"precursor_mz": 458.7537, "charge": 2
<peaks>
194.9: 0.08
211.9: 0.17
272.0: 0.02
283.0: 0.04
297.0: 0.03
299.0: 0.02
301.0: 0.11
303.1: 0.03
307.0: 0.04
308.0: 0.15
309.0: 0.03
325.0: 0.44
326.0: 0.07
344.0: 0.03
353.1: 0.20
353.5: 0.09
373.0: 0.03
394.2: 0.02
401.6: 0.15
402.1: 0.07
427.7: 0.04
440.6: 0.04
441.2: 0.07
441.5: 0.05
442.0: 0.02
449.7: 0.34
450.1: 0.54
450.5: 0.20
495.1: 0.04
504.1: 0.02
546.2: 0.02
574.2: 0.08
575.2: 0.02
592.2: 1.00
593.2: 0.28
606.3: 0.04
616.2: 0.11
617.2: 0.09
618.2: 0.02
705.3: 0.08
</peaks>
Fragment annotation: y3 +PGK at 301.0; y5 +GH at 495.1; y6 +P at 592.2; y7 +L at 705.3; y7(2+) at 353.1; y8(2+) +P at 401.6; b2 +NP at 211.9; b3 +L at 325.0; b6 +PGH at 616.2; y3-H2O at 283.0; y6-H2O at 574.2; b2-NH3 at 194.9; b3-H2O at 307.0; b3-NH3 at 308.0; precursor-H2O(2+) at 450.1; y6 isotope at 593.2
Sequences that fit:
1) NPLPGHPGK, 0.98
Precursor error: +0.2 ppm; Backbone bonds with an ion: 5 of 8; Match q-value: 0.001

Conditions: The sample material stems from Rhizobium cf. leguminosarum. The study examines how Rhizobium leguminosarum metabolises sulfoquinovose by comparing whole-cell proteomes of cultures grown with and without sulfoquinovose. Five biological replicates per growth condition were analysed by label-free quantification. Conditions of this sample: material: whole cell lysate; treatment: sulfoquinovose. Proteolytic enzyme: trypsin. Instrument and fragmentation method: LTQ Orbitrap Elite, CID. Expect fragment mass errors of up to 0.5 m/z.